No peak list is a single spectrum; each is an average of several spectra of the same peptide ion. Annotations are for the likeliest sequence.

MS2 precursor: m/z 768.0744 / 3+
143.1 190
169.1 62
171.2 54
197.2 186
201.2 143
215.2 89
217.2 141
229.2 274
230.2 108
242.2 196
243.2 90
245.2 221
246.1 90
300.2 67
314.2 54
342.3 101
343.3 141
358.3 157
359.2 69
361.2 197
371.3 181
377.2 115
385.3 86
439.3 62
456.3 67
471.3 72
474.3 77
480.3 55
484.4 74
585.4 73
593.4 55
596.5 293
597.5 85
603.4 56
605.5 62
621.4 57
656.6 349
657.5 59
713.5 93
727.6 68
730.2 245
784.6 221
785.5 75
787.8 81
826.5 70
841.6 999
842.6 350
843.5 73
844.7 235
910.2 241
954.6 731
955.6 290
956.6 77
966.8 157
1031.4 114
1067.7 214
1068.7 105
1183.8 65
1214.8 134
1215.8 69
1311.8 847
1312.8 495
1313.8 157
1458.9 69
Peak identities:
  841.6 y8
  1311.8 y12
  954.6 y9
  1312.8 y12 13C
  842.6 y8 13C
  656.6 y12²⁺
  596.5 y5
  955.6 y9 13C
  229.2 y2-NH3
  730.2 y13²⁺
  910.2 y16²⁺
  844.7 y15²⁺
  784.6 y7
  1067.7 y10
  242.2 b3
  143.1 b2
  371.3 b4
  966.8 y17²⁺
  343.3 y3
  1214.8 y11
  1031.4 y18²⁺
  1068.7 y10 13C
  597.5 y5 13C
  787.8 y14²⁺
  785.5 y7 13C
  484.4 b5
  826.5 b8-H2O
  1215.8 y11 13C
  1458.9 y13
  727.6 y6
  456.3 a5
Candidates:
- AAVELMNDFPFIIGGMPRPVK (prob. 99%)
Elemental formula: C106H168N26O27S2
Matched intensity: 71%
Bonds covered: 16 of 20

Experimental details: Sample: Zea mays. Fragment ions were generated by HCD. Low-resolution MS/MS; allow 0.5 m/z on fragment masses.